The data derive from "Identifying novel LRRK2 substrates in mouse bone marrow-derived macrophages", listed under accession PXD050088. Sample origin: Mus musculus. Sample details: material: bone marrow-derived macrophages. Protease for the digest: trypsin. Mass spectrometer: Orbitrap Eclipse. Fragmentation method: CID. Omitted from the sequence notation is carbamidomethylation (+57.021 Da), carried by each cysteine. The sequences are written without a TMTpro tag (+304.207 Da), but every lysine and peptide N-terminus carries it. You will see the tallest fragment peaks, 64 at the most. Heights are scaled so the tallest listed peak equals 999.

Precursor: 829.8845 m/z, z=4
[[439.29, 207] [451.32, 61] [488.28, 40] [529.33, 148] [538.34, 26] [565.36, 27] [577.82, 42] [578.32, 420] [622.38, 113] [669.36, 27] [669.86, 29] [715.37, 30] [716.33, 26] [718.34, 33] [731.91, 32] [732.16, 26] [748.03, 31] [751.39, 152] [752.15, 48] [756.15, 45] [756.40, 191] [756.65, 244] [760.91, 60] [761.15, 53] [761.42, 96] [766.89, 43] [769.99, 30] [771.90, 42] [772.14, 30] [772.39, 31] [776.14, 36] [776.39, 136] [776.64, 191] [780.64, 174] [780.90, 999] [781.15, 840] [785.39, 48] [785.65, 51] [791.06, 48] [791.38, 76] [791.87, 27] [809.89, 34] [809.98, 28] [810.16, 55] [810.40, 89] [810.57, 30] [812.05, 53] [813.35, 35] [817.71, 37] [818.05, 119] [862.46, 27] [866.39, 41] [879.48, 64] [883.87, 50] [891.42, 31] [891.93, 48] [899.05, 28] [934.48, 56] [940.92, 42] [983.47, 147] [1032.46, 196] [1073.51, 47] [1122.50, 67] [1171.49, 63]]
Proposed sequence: AKS(ph)PT(ph)PSLS(ph)PARNS(ph)DQEGGGK [fairly high, 85%] or AKS(ph)PT(ph)PS(ph)LSPARNS(ph)DQEGGGK [very low, 10%]
Calculated monoisotopic mass: 3315.5162 Da
Mass error: -2.2 ppm
Matched intensity: 30%
Bonds covered: 8 of 20
Species: Mus musculus
Observed mass: 3315.509 Da
Stretches of unproven order: A1-S3, P4-T5, P6-L8, S9-A11, R12-D15, Q16-E17
Fragment ions under the best match: 439.29 -> b3-H3PO4^2+, 451.32 -> y1, 488.28 -> b3^2+, 565.36 -> y3, 578.32 -> b5-H3PO4^2+, 622.38 -> y4, 716.33 -> y10^2+, 751.39 -> y12-H3PO4^2+, 766.89 -> b8-H2O^2+, 810.40 -> b9-H3PO4^2+, 813.35 -> b15^3+, 862.46 -> y6-NH3, 879.48 -> y6, 883.87 -> y13^2+, 891.42 -> y14-H3PO4^2+, 891.93 -> y14-H3PO4^2+ isotope, 899.05 -> b17^3+, 983.47 -> y16-H3PO4^2+, 1032.46 -> y16^2+, 1122.50 -> y18-H3PO4^2+, 1171.49 -> y18^2+